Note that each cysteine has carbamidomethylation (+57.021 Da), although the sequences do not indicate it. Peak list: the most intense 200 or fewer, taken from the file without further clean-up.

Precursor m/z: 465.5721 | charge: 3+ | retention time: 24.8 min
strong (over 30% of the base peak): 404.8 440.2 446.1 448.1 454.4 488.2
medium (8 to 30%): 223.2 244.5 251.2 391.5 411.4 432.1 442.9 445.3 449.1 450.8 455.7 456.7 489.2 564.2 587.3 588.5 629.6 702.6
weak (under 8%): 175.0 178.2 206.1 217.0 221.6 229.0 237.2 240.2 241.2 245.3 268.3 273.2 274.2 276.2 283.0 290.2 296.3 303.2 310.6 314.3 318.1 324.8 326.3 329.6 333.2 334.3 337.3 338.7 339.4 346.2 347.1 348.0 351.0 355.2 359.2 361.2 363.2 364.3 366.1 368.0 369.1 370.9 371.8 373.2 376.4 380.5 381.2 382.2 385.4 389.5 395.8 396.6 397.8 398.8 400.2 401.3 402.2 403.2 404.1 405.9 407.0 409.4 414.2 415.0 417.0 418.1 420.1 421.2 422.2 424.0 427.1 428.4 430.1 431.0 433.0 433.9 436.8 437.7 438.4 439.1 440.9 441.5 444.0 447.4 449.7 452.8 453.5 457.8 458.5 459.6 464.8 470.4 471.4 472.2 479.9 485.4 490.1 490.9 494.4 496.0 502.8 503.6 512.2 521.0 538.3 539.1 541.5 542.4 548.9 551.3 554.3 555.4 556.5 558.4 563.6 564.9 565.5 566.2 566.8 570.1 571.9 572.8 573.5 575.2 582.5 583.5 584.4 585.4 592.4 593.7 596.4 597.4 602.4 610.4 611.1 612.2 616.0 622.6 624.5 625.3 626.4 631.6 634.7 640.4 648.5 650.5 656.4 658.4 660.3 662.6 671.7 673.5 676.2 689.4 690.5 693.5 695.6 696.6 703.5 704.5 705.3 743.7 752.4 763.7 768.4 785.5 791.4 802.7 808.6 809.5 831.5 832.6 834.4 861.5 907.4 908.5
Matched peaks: 175.0 y1 +R, 274.2 y2 +V, 907.4 y7, 454.4 y7++, 359.2 b3 +ETQ, 488.2 b4 +E, 908.5 b7 +YTR, 445.3 y7-H2O++, 244.5 y4++ or b4++, 489.2 b4 isotope
Plausible peptides:
* ETQEYTRNVVR: 90%
Calculated monoisotopic mass: 1393.6950 Da | Backbone bonds with an ion: 5 of 10 | Neutral mass: 1393.694 Da | Order taken from the database: E1-Q3, Y5-R7, N8-V9

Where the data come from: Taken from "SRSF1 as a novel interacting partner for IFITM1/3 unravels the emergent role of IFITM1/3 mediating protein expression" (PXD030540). Species sampled: Homo sapiens. Enzyme used for proteolysis: trypsin. The peptide ions were fragmented by CID; the mass spectrometer was LTQ Orbitrap Elite. Fragment m/z values are accurate only to about 0.5.